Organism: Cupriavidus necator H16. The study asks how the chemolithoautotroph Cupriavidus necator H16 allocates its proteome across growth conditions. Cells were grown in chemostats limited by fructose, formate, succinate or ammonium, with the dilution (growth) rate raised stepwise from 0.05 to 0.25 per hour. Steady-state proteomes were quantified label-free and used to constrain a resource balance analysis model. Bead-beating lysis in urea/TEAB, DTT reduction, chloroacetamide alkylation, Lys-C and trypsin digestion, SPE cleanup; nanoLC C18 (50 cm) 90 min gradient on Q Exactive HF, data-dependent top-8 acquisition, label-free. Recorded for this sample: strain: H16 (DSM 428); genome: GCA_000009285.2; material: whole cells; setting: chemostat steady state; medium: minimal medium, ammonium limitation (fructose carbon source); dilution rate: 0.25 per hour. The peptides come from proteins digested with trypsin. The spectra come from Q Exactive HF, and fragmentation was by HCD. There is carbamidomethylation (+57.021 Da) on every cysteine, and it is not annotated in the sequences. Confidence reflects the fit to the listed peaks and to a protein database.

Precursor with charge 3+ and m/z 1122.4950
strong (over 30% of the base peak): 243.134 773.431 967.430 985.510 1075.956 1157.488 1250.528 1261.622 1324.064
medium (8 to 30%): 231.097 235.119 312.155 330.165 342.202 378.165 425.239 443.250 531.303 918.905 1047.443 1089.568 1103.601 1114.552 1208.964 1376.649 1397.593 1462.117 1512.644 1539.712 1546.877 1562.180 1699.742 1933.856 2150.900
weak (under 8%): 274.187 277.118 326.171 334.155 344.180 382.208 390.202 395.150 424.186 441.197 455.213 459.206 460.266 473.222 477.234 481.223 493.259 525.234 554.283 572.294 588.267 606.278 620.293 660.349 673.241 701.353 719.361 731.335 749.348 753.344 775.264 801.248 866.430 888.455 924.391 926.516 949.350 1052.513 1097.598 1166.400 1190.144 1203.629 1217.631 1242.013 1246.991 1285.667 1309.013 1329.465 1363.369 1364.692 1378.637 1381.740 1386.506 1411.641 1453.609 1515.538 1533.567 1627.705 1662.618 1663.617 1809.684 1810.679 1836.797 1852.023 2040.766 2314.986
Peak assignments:
231.097	TE internal
235.119	PH internal
243.134	b2
274.187	y2
277.118	EF internal
312.155	EVT-H2O internal
326.171	PDL internal
330.165	EVT internal
334.155	FW internal
342.202	b3
378.165	TEF internal
395.150	CPH internal
424.186	EFF internal
425.239	b4-H2O
443.250	b4
455.213	EPDL internal
459.206	EVTE internal
460.266	y3
477.234	VTEF internal
481.223	FFW internal
493.259	y8²⁺
525.234	TEFF internal
531.303	y4
554.283	b5-H2O
572.294	b5
660.349	y5
673.241	PHCYD internal
701.353	b6-H2O
719.361	b6
773.431	y6
866.430	b7
888.455	y7
918.905	y14²⁺
967.430	y15²⁺
985.510	y8
1047.443	y16²⁺
1052.513	b8
1075.956	y17²⁺
1114.552	y9
1157.488	y18²⁺
1242.013	y19-NH3²⁺
1250.528	y19²⁺
1261.622	y10
1324.064	y20²⁺
1376.649	y11
1397.593	y21²⁺
1453.609	b23²⁺
1462.117	y22²⁺
1512.644	y23²⁺
1539.712	y12
1562.180	y24²⁺
1699.742	y13
1836.797	y14
1933.856	y15
2150.900	y17
Peptide call: IEVTEFFWYGCPHCYDFEPDLEAWVR
Posterior probability: 99%
Mods: only the fixed ones
Intensity explained: 77%
Backbone bonds with an ion: 23 of 25
Protein's organism: Cupriavidus necator
Neutral mass: 3364.463 Da
Residues the ladder does not order: I1-E2, V25-R26